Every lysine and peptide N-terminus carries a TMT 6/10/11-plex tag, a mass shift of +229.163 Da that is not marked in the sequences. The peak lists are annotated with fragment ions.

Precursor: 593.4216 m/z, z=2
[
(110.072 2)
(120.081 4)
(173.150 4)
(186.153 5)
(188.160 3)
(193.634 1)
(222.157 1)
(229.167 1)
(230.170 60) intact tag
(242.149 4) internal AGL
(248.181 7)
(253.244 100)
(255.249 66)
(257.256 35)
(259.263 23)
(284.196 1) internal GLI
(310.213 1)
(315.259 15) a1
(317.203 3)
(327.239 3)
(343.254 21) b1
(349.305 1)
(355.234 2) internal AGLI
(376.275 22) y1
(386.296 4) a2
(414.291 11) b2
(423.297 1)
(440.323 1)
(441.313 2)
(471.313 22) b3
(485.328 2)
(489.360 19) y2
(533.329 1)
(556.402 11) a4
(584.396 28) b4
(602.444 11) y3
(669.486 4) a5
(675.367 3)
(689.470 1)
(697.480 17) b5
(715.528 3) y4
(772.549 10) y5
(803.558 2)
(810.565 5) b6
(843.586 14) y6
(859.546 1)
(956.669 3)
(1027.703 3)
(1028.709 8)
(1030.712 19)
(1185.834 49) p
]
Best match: LAGLILK
Probability: 99%
PTMs: only the fixed ones; Monoisotopic mass: 1184.8262 Da; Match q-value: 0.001

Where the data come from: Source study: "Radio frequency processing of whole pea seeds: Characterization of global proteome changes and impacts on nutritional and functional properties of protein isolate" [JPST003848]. Source species: Lathyrus oleraceus subsp. oleraceus. The sample: material: seed protein isolate. Digested with trypsin. Source instrument: Q Exactive.